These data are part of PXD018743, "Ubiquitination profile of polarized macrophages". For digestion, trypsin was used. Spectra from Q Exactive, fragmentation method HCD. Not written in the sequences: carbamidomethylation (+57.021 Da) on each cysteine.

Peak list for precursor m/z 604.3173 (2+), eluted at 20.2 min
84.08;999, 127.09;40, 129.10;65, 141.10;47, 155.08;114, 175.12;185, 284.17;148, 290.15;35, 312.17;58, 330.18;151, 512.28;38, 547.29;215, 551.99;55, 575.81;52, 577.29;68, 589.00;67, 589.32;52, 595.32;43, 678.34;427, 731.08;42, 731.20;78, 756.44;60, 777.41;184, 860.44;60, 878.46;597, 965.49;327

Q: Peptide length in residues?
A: Residue count: 10.

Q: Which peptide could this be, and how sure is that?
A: K(+114.04)STVTSTVDR, almost certain, 99%

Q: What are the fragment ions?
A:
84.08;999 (unknown), 127.09;40 (unknown), 129.10;65 (unknown), 141.10;47 (unknown), 155.08;114 (unknown), 175.12;185 (y(1)), 284.17;148 (unknown), 290.15;35 (y(2)), 312.17;58 (b(2)-18), 330.18;151 (b(2)), 512.28;38 (b(4)-18), 547.29;215 (unknown), 551.99;55 (unknown), 575.81;52 (unknown), 577.29;68 (y(5)), 589.00;67 (unknown), 589.32;52 (unknown), 595.32;43 (unknown), 678.34;427 (y(6)), 731.08;42 (unknown), 731.20;78 (unknown), 756.44;60 (unknown), 777.41;184 (y(7)), 860.44;60 (y(8)-18), 878.46;597 (y(8)), 965.49;327 (y(9))